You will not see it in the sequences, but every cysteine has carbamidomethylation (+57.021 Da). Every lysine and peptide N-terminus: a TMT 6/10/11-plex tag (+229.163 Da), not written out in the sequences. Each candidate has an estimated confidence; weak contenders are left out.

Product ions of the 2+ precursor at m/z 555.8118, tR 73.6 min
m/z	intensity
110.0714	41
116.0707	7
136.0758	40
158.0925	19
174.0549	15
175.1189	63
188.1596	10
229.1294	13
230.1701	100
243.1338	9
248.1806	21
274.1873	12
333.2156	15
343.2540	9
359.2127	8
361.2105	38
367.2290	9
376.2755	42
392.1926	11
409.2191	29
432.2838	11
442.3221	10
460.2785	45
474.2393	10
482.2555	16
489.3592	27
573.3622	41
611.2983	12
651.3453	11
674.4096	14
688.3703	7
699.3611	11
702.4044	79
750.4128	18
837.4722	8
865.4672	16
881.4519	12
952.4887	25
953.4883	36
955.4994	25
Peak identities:
| m/z | ion |
|---|---|
| 136.0758 | imm. Y |
| 158.0925 | y1-NH3+ |
| 175.1189 | y1+ |
| 229.1294 | y2-NH3+ |
| 230.1701 | tag ion |
| 243.1338 | int LE |
| 333.2156 | a1+ |
| 361.2105 | b1+ |
| 392.1926 | y3-NH3+ |
| 409.2191 | y3+ |
| 432.2838 | a2+ |
| 460.2785 | b2+ |
| 573.3622 | b3+ |
| 651.3453 | y5+ |
| 674.4096 | a4+ |
| 702.4044 | b4+ |
| 750.4128 | y6+ |
| 837.4722 | a5+ |
| 865.4672 | b5+ |
Peptide call: MVLEYAR
ID confidence: confident
Next best: nothing close
Modified residues: only the fixed ones
Formula: C47[13C]4H84N11[15N]O13S
Monoisotopic mass: 1109.6106 Da
Precursor mass error: -1.4 ppm
Cleavages seen: 6 of 6
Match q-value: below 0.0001
Residues whose order the peaks leave open: none

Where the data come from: Taxonomy: Mus musculus. Cleaved with trypsin. Spectra from Orbitrap Eclipse, fragmentation method HCD.